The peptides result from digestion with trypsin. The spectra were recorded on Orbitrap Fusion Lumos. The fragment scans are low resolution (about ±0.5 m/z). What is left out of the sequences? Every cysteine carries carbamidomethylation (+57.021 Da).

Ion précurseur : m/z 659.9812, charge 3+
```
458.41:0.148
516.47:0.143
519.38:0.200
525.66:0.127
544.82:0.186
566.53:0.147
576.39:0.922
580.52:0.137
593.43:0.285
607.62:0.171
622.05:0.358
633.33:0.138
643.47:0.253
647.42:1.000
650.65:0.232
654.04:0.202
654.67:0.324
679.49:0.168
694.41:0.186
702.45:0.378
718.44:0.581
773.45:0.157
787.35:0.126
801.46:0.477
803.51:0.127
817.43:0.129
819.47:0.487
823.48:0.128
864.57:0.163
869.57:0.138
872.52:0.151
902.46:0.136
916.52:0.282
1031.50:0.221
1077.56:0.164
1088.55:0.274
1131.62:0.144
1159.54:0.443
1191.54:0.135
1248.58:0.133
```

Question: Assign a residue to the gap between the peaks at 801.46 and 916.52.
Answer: Taking the difference yields 115.06, in agreement with aspartate (D), residue mass 115.03.

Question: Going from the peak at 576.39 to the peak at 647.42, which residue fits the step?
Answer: That is a gap of 71.03, so it matches alanine (A) (residue mass 71.04).

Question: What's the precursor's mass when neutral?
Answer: Multiplying (m/z − 1.00728) by 3 gives a neutral mass of 1976.922 Da.

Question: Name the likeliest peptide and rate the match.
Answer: VSRDPFVDDGATAAGGETGR [0.99]

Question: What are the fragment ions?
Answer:
ion	m/z
y5	519.38
y6	576.39
y7	647.42
y8	718.44
y9	819.47
b4	458.41
b6	702.45
b7	801.46
b8	916.52
b9	1031.50
b9++	516.47
b10	1088.55
b10++	544.82
b11	1159.54
b17++	823.48
b19++	902.46
y10-H2O	872.52
b12-H2O++	622.05
b11++ or y13-H2O++	580.52
p-H2O+++	654.04

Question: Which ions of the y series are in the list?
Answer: y5, y6, y7, y8 and y9.

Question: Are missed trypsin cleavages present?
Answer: The peptide has 1, after R3.

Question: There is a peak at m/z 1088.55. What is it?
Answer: The peak at m/z 1088.55 is assigned to b10, which represents the first 10 residues (VSRDPFVDDG), charge 1+.

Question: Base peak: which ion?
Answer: The ion observed at m/z 647.42 is y7. It represents the last 7 residues (AGGETGR), charge 1+.